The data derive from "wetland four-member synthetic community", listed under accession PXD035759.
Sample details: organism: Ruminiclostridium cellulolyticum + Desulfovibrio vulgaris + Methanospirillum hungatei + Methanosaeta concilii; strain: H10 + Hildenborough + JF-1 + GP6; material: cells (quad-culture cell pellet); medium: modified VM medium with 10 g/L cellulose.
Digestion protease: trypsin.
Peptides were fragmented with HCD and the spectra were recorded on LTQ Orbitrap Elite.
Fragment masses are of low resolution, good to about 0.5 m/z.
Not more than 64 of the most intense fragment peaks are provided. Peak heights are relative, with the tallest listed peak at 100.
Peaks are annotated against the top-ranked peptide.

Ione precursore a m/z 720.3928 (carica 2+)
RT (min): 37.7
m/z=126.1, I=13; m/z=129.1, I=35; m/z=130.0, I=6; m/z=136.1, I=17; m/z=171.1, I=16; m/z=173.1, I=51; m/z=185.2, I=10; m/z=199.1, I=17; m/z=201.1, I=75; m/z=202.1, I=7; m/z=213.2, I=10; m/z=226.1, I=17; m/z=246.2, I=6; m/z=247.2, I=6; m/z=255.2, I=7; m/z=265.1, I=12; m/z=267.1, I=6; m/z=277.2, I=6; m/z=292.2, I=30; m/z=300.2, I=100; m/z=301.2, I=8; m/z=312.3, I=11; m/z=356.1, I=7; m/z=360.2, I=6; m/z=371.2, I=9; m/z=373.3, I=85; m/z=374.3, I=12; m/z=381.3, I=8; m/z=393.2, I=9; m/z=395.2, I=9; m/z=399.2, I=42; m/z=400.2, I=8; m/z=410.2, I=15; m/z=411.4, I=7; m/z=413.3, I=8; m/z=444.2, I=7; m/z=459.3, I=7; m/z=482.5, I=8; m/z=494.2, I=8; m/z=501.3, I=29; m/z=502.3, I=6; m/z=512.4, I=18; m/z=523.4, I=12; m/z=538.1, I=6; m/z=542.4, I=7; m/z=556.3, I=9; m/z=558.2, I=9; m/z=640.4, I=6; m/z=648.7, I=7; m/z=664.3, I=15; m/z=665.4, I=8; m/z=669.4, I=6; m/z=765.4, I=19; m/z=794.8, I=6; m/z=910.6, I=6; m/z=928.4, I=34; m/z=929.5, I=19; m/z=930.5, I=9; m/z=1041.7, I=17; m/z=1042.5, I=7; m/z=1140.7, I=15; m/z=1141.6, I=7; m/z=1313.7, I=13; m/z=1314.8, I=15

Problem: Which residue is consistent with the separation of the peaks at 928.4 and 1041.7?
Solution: The gap amounts to 113.3; the matching residue is leucine or isoleucine (L/I) at residue mass 113.1.

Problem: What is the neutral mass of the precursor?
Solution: First m/z − 1.00728, then × 2: 1438.771 Da.

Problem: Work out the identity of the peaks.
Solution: 300.2 [b3] | 373.3 [y3] | 201.1 [b2] | 173.1 [a2] | 399.2 [b4] | 928.4 [y7] | 501.3 [y4] | 929.5 [y7 isotope] | 765.4 [y6] | 512.4 [b5] | 1041.7 [y8] | 136.1 [imm(Y)] | 1140.7 [y9] | 664.3 [y5] | 374.3 [y3 isotope] | 371.2 [a4] | 381.3 [b4-18] | 400.2 [b4 isotope] | 665.4 [y5 isotope] | 494.2 [b5-18] | 356.1 [y3-17] | 1042.5 [y8 isotope] | 1141.6 [y9 isotope] | 502.3 [y4 isotope] | 910.6 [y7-18]

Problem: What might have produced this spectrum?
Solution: SIVVLYTYKPQE
Certainty: secure
Also possible: nothing close